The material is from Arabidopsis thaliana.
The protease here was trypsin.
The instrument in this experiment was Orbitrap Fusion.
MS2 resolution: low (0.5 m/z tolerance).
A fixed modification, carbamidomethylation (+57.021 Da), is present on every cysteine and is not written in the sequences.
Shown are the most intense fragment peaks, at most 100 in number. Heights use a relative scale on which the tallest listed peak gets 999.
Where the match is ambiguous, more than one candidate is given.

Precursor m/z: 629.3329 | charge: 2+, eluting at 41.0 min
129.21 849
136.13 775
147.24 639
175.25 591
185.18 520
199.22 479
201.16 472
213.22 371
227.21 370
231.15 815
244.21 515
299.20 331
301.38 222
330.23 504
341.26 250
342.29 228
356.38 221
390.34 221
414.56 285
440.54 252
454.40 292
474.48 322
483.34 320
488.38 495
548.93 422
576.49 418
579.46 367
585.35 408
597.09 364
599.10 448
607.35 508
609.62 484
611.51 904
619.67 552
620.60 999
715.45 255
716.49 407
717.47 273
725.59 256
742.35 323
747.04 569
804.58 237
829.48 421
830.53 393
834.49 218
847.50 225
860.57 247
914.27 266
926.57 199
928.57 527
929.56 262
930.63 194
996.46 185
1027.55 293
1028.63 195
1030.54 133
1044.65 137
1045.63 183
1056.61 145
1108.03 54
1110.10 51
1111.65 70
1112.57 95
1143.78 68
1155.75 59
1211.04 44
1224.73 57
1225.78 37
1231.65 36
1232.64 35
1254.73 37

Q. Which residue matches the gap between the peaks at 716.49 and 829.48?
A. The observed gap, 112.99, agrees with the residue mass of leucine or isoleucine (L/I), 113.08.

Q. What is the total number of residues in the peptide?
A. Length: 11 residues.

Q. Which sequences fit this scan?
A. TEVVLVEPEDK (99%)

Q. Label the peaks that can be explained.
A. 620.60: precursor-H2O^2; 129.21: y1-H2O; 231.15: b2; 147.24: y1; 928.57: y8; 330.23: b3; 488.38: y4; 829.48: y7; 716.49: y6; 213.22: b2-H2O; 1027.55: y9; 929.56: y8 M+1; 1028.63: y9 M+1; 996.46: b9; 1111.65: b10

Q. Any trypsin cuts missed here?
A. Count: 0.